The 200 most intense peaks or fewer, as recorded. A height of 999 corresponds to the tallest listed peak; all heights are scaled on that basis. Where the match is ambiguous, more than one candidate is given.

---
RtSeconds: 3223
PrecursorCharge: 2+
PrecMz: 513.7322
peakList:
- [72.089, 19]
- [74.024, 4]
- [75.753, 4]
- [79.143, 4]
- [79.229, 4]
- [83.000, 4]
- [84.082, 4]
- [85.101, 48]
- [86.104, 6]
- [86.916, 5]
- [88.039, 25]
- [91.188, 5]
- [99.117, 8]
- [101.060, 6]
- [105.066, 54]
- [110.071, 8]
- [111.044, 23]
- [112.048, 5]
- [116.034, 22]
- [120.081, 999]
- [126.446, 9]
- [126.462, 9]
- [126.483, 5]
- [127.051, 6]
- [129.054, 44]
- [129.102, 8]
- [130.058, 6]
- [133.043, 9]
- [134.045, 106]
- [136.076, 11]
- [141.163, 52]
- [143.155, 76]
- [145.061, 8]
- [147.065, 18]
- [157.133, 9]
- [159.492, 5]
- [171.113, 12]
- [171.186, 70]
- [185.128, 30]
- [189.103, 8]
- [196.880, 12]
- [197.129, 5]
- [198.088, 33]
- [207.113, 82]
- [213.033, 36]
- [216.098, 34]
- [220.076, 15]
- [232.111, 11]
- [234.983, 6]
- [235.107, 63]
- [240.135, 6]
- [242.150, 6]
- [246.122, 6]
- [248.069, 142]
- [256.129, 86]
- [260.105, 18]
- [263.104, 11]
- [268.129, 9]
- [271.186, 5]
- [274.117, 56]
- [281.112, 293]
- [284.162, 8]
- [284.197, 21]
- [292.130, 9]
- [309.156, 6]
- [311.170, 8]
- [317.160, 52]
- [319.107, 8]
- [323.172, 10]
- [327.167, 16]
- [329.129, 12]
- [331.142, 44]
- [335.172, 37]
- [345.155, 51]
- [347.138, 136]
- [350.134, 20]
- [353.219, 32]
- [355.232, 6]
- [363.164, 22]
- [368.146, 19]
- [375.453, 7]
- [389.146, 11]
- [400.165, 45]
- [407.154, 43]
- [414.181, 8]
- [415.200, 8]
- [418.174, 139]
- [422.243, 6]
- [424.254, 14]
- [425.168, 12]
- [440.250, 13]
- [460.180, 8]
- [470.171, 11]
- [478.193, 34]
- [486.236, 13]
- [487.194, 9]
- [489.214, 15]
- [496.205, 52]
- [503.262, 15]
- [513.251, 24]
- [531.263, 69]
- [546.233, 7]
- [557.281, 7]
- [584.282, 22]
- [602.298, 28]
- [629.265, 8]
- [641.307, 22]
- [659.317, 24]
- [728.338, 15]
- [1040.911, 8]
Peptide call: SC[+57.0215]VALAGSFD
Posterior probability: 0.99
Formula: C43H67N11O16S
Calculated mass: 1025.4488 Da
Precursor error: +1.0 ppm
Intensity explained: 72%
Bond coverage: 8 of 9
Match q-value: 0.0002
Protein match: Ubiquitin carboxyl-terminal hydrolase (SMACR_00977, A0A8S8ZP99)
Species: Sordaria macrospora
Assigned peaks: Imm-F = 120.08; y(2) = 281.11; b(2) = 248.07; b(4) = 418.17; b(3) = 347.14; y(1) = 134.05; internal SF-CO = 207.11; b(5) = 531.26; internal SF = 235.11; internal GSF-H2O = 274.12; y(5) = 496.21; b(4)-H2O = 400.17; internal C[+57.0215]VA = 331.14; y(4)-H2O = 407.15; y(5)-H2O = 478.19; internal AGS = 216.10; internal AGS-H2O = 198.09; internal AL = 185.13; b(6) = 602.30; Imm-D = 88.04; b(7) = 659.32; internal AGSF = 363.16; y(1)-H2O = 116.03; b(7)-H2O = 641.31; b(6)-H2O = 584.28; internal VAL = 284.20; y(3)-H2O = 350.13; y(3) = 368.15; internal C[+57.0215]V = 260.11; b(8)-H2O = 728.34; a(5) = 503.26; a(2) = 220.08; y(4) = 425.17; b(3)-H2O = 329.13; internal VA = 171.11; y(2)-H2O = 263.10; internal C[+57.0215]V-CO = 232.11; internal AL-CO = 157.13; Imm-C(cam) = 133.04; internal GSF = 292.13; internal GS = 145.06; internal VALA = 355.23; internal GS-H2O = 127.05; internal LAG = 242.15

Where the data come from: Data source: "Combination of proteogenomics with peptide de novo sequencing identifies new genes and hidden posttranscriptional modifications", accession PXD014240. Organism: Sordaria macrospora. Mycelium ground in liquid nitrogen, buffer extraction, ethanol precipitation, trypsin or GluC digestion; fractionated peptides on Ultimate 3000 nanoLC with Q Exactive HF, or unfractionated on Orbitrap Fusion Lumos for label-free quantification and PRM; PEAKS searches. Conditions of this sample: strain: R19027 (wild type); genotype: wild type; genome: PRJNA391581; material: mycelium; time: 7 days; medium: BMM liquid medium; method: trypsin digestion, pH 8. Digested with trypsin.